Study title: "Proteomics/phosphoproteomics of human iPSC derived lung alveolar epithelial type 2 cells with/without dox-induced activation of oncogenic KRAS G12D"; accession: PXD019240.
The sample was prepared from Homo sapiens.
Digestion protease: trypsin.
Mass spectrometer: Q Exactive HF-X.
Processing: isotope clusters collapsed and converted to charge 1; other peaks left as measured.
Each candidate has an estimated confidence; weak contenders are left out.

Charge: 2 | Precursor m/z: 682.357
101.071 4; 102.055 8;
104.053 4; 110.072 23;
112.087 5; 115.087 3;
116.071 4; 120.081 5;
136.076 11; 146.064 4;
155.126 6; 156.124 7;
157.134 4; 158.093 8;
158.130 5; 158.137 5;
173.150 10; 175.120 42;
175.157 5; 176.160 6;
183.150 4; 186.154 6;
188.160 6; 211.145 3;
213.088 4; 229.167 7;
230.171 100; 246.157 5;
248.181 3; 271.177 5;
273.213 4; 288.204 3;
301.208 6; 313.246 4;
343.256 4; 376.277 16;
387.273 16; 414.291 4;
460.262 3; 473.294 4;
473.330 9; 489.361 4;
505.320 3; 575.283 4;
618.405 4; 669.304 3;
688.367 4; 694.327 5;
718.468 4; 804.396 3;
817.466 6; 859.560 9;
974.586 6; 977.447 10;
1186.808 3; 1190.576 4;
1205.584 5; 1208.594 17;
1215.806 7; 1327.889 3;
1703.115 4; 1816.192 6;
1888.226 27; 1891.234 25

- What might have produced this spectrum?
    (+42.01)-MTDDK(+229.16)DVLR (confidence 0.99)

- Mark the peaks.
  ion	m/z
M immonium	104.053
R-17 immonium	112.087
a1	146.064
y1-17	158.093
y1	175.120
tag ion	230.171
y2-17	271.177
y2	288.204
y3	387.273
y5	859.560
y6	974.586
b6	977.447

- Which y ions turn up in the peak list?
  y1, y2, y3, y5 and y6.

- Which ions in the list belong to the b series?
  b6.

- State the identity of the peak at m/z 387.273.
  At m/z 387.273 the ion is y3, which denotes the last 3 residues (VLR), charge 1+.